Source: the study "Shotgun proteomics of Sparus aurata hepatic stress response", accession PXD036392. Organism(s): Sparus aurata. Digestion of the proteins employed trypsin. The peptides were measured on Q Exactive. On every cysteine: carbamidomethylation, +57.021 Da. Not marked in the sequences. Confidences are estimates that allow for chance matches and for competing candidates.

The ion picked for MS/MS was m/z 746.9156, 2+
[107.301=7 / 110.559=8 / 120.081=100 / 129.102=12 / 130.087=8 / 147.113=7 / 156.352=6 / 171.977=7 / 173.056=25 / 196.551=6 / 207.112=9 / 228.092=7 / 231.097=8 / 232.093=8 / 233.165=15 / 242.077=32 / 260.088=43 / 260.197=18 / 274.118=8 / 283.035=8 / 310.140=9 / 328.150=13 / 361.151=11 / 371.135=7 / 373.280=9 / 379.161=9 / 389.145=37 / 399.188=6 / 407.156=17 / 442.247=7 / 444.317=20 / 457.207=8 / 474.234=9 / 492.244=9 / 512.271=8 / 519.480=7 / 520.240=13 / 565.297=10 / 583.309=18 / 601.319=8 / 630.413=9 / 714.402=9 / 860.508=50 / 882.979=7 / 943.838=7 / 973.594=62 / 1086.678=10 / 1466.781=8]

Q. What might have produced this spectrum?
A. DGSFILTESVAILK, probability 0.99

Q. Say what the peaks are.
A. 147.11 = y1, 260.20 = y2, 373.28 = y3, 444.32 = y4, 630.41 = y6, 860.51 = y8, 973.59 = y9, 1086.68 = y10, 173.06 = b2, 260.09 = b3, 407.16 = b4, 520.24 = b5, 129.10 = y1-H2O, 130.09 = y1-NH3, 242.08 = b3-H2O, 389.15 = b4-H2O, 232.09 = a3, 379.16 = a4, 492.24 = a5, 231.10 = TE internal, 120.08 = imm F

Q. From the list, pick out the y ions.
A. y1, y2, y3, y4, y6, y8, y9 and y10.

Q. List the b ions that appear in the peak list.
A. b2, b3, b4 and b5.

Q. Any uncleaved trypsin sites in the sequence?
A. Missed sites: 0.